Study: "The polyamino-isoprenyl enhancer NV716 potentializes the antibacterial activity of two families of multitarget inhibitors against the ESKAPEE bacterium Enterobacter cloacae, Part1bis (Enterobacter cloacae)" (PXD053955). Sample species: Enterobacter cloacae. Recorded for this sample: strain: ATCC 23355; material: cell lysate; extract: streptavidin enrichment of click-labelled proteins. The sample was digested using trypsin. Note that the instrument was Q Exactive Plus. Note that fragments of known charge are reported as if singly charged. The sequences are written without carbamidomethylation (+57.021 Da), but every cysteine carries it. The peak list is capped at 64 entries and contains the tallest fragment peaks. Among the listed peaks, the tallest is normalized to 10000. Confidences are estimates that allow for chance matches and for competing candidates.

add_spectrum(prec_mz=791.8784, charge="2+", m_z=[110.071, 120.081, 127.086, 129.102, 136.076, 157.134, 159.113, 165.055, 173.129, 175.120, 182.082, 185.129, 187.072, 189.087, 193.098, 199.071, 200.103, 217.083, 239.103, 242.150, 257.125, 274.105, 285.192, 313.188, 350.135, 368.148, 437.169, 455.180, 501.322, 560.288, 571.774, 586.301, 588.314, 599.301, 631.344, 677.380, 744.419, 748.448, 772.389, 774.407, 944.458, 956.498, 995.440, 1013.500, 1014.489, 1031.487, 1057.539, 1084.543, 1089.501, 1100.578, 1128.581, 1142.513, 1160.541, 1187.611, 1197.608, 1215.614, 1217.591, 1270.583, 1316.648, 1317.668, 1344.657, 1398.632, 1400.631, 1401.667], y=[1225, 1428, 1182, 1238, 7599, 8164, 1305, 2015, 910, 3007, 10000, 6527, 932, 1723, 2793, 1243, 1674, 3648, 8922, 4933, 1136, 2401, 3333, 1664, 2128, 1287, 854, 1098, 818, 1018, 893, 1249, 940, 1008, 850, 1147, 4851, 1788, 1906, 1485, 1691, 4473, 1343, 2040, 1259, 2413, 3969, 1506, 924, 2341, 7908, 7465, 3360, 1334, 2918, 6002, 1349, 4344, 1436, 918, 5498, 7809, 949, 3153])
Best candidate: LAGAQFRPDTASEGY - 0.99
Modified residues: none | Molecular formula: C69H103N19O24 | Monoisotopic mass: 1581.7423 Da | Backbone bonds with an ion: 12 of 14 | Protein match: 3',5'-cyclic adenosine monophosphate phosphodiesterase CpdA (cpdA, A0AAW6NQE0) | Protein positions: 261-275 | Measured neutral mass: 1581.742 Da
Identified fragments: immonium F at 120.08, immonium Y at 136.08, a2 at 157.13, y1 at 182.08, b2 at 185.13, int(EG) at 187.07, int(DT-CO) at 189.09, int(DT-H2O) at 199.07, int(AQ) at 200.10, int(DT) at 217.08, y2 at 239.10, b3 at 242.15, int(GAQ) at 257.13, int(SEG) at 274.11, a4 at 285.19, b4 at 313.19, y3-H2O at 350.14, y3 at 368.15, y4-H2O at 437.17, y4 at 455.18, b6 at 588.31, b12-H2O++ at 599.30, b7 at 744.42, b9 at 956.50, y9 at 995.44, b10 at 1057.54, b11 at 1128.58, y10 at 1142.51, b12-H2O at 1197.61, b12 at 1215.61, y11 at 1270.58, b13 at 1344.66, y13 at 1398.63, b14 at 1401.67